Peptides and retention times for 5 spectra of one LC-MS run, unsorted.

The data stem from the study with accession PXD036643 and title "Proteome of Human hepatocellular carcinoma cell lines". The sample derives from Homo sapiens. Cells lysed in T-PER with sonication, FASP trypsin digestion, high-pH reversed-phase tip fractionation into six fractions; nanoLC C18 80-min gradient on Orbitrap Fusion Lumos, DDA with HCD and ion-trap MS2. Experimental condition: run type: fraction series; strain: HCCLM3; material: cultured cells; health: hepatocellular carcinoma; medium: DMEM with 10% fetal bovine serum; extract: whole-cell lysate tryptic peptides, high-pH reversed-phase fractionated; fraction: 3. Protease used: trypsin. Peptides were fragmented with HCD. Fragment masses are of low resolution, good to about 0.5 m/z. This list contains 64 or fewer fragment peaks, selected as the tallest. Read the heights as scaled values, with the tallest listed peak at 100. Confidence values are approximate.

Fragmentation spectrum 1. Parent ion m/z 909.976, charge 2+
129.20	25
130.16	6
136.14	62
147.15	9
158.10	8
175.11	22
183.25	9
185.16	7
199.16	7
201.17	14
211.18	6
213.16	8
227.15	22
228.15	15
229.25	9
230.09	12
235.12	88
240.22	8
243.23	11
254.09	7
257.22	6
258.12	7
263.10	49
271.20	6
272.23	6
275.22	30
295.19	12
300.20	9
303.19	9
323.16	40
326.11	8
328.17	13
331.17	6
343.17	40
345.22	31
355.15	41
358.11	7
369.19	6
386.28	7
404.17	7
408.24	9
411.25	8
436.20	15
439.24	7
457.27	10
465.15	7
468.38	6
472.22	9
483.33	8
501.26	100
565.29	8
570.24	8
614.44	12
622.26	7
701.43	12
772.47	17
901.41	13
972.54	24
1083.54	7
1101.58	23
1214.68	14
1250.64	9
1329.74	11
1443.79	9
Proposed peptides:
- YVLNDLEAEASLPEKK | 99%
Ions assigned:
ion	m/z
y1-H2O	129.20
y1	147.15
a2	235.12
y2-H2O	257.22
y2-NH3	258.12
b2	263.10
y2	275.22
b3-H2O	358.11
y3-H2O	386.28
y3	404.17
b4-H2O	472.22
y4-H2O	483.33
y4	501.26
y5	614.44
y6	701.43
y7	772.47
y9	972.54
y10-H2O	1083.54
y10	1101.58
y11	1214.68
y12	1329.74
y13	1443.79
Recorded at 54.6 min

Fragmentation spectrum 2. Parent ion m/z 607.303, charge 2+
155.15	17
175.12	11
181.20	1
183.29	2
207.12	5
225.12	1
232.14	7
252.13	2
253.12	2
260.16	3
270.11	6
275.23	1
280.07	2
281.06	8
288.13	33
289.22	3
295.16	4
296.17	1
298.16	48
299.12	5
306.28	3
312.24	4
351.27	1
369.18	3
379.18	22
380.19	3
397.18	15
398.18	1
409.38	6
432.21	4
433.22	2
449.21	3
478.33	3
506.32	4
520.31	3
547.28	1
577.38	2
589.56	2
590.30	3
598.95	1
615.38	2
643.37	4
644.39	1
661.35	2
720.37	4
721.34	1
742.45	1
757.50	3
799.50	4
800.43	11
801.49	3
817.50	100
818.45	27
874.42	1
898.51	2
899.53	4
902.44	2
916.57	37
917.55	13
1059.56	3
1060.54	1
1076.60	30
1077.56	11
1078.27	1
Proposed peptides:
- HC(cam)VPISAHHR | 99%
Ions assigned:
ion	m/z
y1	175.12
a2	270.11
b2	298.16
y2	312.24
a3	369.18
b3-H2O	379.18
b3	397.18
b3 M+1	398.18
y7^2	409.38
y3-NH3	432.21
y3	449.21
y4	520.31
y6	720.37
y6 M+1	721.34
y7-H2O	799.50
y7-NH3	800.43
y7-NH3 M+1	801.49
y7	817.50
y7 M+1	818.45
y8-NH3	899.53
b8	902.44
y8	916.57
y8 M+1	917.55
y9-NH3	1059.56
y9-NH3 M+1	1060.54
y9	1076.60
y9 M+1	1077.56
Recorded at 9.5 min

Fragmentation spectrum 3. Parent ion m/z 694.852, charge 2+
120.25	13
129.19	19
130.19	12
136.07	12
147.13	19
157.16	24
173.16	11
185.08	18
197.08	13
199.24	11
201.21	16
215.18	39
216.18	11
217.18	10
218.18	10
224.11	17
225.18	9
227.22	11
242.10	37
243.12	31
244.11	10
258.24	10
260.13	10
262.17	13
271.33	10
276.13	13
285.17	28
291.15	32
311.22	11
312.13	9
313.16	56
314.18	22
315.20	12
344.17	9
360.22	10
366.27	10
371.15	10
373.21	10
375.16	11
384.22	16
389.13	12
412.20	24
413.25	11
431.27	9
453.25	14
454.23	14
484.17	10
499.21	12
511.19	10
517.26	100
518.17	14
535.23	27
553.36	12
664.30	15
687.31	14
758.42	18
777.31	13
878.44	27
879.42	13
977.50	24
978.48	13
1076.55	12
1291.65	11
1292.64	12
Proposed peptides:
- PSGAVVTLEC(cam)VEK | 90%
Ions assigned:
ion	m/z
y1-H2O	129.19
y1	147.13
a2	157.16
b2	185.08
b3-H2O	224.11
b3	242.10
y2	276.13
a4	285.17
b4	313.16
y3	375.16
a5	384.22
b5	412.20
b6	511.19
y4-H2O	517.26
y4-H2O M+1	518.17
y4	535.23
y5	664.30
y6	777.31
y7	878.44
y7 M+1	879.42
y8	977.50
y8 M+1	978.48
y9	1076.55
y12	1291.65
Recorded at 43.4 min

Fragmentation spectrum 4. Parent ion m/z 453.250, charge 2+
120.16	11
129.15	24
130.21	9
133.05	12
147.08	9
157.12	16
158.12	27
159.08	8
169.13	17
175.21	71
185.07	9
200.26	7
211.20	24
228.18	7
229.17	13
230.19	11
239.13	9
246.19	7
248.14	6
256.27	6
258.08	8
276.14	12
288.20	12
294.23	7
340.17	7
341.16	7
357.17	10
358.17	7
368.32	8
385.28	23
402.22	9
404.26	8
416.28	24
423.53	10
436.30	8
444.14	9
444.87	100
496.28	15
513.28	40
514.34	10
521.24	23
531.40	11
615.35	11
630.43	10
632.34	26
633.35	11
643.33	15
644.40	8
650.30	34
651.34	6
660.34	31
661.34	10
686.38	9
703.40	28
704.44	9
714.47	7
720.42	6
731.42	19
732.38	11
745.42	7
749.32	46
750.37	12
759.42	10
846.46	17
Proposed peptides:
- RVEQFAR | 99%
Ions assigned:
ion	m/z
imm. F	120.16
a1	129.15
y1-H2O	157.12
y1-NH3	158.12
y1	175.21
y2-NH3	229.17
b2-NH3	239.13
y2	246.19
b2	256.27
a3	357.17
b3-NH3	368.32
b3	385.28
prec-H2O^2	444.14
b4-NH3	496.28
b4	513.28
b4 M+1	514.34
y4	521.24
y5-H2O or a5	632.34
b5-NH3	643.33
y5	650.30
y5 M+1	651.34
b5	660.34
b5 M+1	661.34
a6	703.40
b6-NH3	714.47
b6	731.42
y6	749.32
y6 M+1	750.37
Recorded at 14.6 min

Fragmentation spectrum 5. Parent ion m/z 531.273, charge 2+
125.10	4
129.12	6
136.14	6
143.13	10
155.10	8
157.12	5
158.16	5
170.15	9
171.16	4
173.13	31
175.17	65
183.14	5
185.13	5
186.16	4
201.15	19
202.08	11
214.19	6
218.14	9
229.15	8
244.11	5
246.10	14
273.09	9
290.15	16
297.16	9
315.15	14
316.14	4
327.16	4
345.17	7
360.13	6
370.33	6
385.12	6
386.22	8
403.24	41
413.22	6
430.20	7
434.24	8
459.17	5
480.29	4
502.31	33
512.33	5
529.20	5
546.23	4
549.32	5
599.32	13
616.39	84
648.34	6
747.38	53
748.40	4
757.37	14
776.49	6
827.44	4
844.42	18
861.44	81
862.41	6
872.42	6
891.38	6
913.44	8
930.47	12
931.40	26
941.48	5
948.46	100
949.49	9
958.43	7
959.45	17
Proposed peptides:
- LSNMNVIDR | 99%
Ions assigned:
ion	m/z
y1-H2O	157.12
a2	173.13
y1	175.17
b2-H2O	183.14
b2	201.15
y2-NH3	273.09
y2	290.15
b3-H2O	297.16
b3	315.15
y3-NH3	386.22
y3	403.24
y4	502.31
y5-NH3	599.32
y5	616.39
y6	747.38
y6 M+1	748.40
y7-NH3	844.42
y7	861.44
y7 M+1	862.41
y8-H2O	930.47
y8-NH3	931.40
y8	948.46
y8 M+1	949.49
Recorded at 33.7 min